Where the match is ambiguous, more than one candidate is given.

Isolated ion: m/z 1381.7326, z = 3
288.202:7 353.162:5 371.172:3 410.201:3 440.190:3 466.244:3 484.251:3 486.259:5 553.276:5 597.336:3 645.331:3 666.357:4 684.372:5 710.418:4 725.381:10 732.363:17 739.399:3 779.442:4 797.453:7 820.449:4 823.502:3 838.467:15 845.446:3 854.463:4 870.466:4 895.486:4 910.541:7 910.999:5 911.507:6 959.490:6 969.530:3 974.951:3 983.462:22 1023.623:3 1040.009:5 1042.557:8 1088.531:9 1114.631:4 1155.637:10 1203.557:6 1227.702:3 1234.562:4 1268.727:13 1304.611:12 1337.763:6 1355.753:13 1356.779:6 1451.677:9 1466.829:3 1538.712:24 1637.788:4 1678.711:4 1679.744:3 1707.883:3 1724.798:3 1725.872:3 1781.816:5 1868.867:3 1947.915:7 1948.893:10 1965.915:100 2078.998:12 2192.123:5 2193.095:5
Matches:
1. VSLADPAALGFIISPWSLLLLPSGSVSFTDENISNQDLR (almost certain, 99%)
Modifications: none
Calculated monoisotopic mass: 4142.1576 Da
Explained intensity: 75%
Backbone bonds with an ion: 24 of 38
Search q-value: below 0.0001
Source protein: Tyrosine-protein phosphatase non-receptor type 13 (PTPN13, Q12923)
Residues: 39-77
Species: Homo sapiens
Neutral mass: 4142.176 Da
Stretches of unproven order: V1-D5, P6-A8, P15-L20, N35-D37, L38-R39
Peak annotations: 288.20 [y2]; 353.16 [internal-SPW-H2O]; 371.17 [internal-SPW]; 486.26 [b5]; 597.34 [internal-PWSLL]; 645.33 [y5]; 710.42 [internal-PWSLLL]; 725.38 [b8]; 732.36 [y6]; 820.45 [b9-H2O]; 838.47 [b9]; 845.45 [y7]; 895.49 [b10]; 959.49 [y8]; 974.95 [y18-NH3++]; 983.46 [y18++]; 1040.01 [y19++]; 1042.56 [b11]; 1088.53 [y9]; 1155.64 [b12]; 1203.56 [y10]; 1268.73 [b13]; 1304.61 [y11]; 1355.75 [b14]; 1451.68 [y12]; 1538.71 [y13]; 1637.79 [y14]; 1724.80 [y15]; 1781.82 [y16]; 1868.87 [y17]; 1947.92 [y18-H2O]; 1948.89 [y18-NH3]; 1965.92 [y18]; 2079.00 [y19]

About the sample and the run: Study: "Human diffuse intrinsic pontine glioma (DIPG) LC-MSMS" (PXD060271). Sampled organism(s): Homo sapiens. The study examines how H3.3K27M oncohistones drive CREB5/ID1 expression to sustain stem-like states in diffuse intrinsic pontine glioma (DIPG) cells, and how CREB5 works with the chromatin remodeler BRG1. This dataset is an anti-Flag immunoprecipitation mass spectrometry experiment in DIPG cells, comparing a Flag-tagged bait with an empty vector control. Protease: trypsin. Instrument: Q Exactive HF (fragmentation by HCD).